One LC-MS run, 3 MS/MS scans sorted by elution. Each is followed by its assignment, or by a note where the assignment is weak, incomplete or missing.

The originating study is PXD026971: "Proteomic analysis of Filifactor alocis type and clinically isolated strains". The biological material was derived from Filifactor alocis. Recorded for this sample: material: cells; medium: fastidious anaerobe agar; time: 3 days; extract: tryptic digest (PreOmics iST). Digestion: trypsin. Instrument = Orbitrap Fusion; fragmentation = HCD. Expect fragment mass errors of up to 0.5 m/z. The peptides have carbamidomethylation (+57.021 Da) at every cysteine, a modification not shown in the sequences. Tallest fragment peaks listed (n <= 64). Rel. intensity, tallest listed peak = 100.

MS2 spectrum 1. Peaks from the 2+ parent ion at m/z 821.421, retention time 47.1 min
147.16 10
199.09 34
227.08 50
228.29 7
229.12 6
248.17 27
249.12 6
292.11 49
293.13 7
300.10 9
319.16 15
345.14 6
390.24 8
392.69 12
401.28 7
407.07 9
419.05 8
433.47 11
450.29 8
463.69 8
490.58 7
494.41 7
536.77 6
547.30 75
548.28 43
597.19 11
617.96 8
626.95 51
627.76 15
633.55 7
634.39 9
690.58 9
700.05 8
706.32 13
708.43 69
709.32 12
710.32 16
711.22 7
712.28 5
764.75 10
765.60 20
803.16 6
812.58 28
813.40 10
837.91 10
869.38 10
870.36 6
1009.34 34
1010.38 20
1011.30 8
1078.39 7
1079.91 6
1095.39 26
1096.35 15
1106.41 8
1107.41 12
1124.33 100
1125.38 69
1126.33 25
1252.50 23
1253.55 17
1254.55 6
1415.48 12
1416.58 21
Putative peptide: ILYKN(+0.98)GNQYPMATK, 0.90
Modifications: deamidation on N5; Bond coverage: 11 of 13; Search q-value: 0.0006; Species: Filifactor alocis
Explained peaks:
m/z 1124.33: y10
m/z 547.30: y5
m/z 708.43: y12^2
m/z 1125.38: y10 13C
m/z 626.95: y11^2
m/z 227.08: b2
m/z 199.09: a2
m/z 1009.34: y9
m/z 812.58: parent-H2O^2
m/z 248.17: y2
m/z 1095.39: b9
m/z 1252.50: y11
m/z 1010.38: y9 13C
m/z 1253.55: y11 13C
m/z 710.32: y6
m/z 319.16: y3
m/z 1096.35: b9 13C
m/z 1107.41: y10-NH3
m/z 1415.48: y12
m/z 764.75: y13^2
m/z 147.16: y1
m/z 450.29: y4
m/z 1106.41: y10-H2O
m/z 617.96: y11-H2O^2
m/z 390.24: b3
m/z 1078.39: b9-NH3
m/z 711.22: y6 13C

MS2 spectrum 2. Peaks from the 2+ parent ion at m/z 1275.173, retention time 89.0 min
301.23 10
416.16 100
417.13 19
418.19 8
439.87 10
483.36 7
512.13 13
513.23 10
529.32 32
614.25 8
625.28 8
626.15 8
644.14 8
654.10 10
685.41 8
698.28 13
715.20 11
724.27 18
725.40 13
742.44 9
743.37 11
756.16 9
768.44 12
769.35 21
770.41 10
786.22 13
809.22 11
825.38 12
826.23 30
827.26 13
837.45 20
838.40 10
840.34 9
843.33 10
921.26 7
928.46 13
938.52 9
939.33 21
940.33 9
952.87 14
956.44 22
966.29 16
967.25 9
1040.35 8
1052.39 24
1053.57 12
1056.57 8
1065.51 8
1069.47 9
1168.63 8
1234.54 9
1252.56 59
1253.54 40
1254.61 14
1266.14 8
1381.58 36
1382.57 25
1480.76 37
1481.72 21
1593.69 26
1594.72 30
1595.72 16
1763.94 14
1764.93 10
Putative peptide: N(+0.98)VVDANTAGIIVEPVQGEGGVIPATK, 0.45; else NVVDAN(+0.98)TAGIIVEPVQGEGGVIPATK, 0.40
Localization is not certain.
Species: Filifactor alocis
Explained peaks (first sequence):
m/z 416.16: y4
m/z 1252.56: y13
m/z 1253.54: y13 13C
m/z 1480.76: y15
m/z 1381.58: y14
m/z 529.32: y5
m/z 826.23: b9-NH3
m/z 1593.69: y16 or a16
m/z 1382.57: y14 13C
m/z 1052.39: b11-NH3
m/z 956.44: b10
m/z 1481.72: y15 13C
m/z 939.33: b10-NH3
m/z 769.35: b8-NH3
m/z 417.13: y4 13C
m/z 724.27: y8-H2O
m/z 1763.94: y18
m/z 827.26: b9-NH3 13C
m/z 786.22: b8
m/z 698.28: b7-NH3
m/z 928.46: y10
m/z 1053.57: b11-NH3 13C
m/z 825.38: b9-H2O
m/z 715.20: b7
m/z 843.33: b9
m/z 770.41: b8-NH3 13C
m/z 1764.93: y18 13C
m/z 742.44: y8
m/z 940.33: b10-NH3 13C
m/z 938.52: b10-H2O
m/z 1069.47: b11
m/z 1266.14: parent-H2O^2
m/z 1168.63: b12
m/z 614.25: b6
m/z 685.41: y7
m/z 1056.57: y11

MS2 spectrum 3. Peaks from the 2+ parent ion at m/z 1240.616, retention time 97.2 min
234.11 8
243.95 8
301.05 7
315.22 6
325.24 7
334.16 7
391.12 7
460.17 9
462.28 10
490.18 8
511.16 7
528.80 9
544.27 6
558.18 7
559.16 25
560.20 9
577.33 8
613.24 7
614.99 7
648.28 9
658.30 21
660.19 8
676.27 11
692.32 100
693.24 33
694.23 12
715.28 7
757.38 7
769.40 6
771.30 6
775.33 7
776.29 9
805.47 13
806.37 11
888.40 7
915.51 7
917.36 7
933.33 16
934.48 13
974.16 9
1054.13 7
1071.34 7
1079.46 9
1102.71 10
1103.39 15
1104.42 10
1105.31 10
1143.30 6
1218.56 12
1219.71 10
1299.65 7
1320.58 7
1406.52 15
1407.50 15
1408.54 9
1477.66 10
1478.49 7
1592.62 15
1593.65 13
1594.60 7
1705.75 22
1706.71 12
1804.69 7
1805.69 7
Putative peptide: FEGGVSVVLDASTN(+0.98)GIQLPMETSK, 0.90
Modifications: deamidation on N14; Bond coverage: 16 of 23; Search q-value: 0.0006; Species: Filifactor alocis
Explained peaks:
m/z 692.32: y6
m/z 693.24: y6 13C
m/z 559.16: b6-H2O
m/z 1705.75: y16
m/z 658.30: b7-H2O
m/z 933.33: y8
m/z 1592.62: y15
m/z 1406.52: y13
m/z 1103.39: y10
m/z 1407.50: y13 13C
m/z 805.47: y7
m/z 1593.65: y15 13C
m/z 1706.71: y16 13C
m/z 1218.56: y11
m/z 676.27: b7
m/z 1104.42: y10 13C
m/z 1477.66: y14
m/z 1219.71: y11 13C
m/z 1102.71: y22^2
m/z 462.28: a5
m/z 560.20: b6-H2O 13C
m/z 648.28: a7
m/z 660.19: y12^2
m/z 490.18: b5
m/z 234.11: y2
m/z 757.38: b8-H2O
m/z 334.16: b3
m/z 1478.49: y14 13C
m/z 1805.69: y17 13C
m/z 1804.69: y17
m/z 775.33: b8
m/z 391.12: b4
m/z 915.51: y8-H2O
m/z 888.40: b9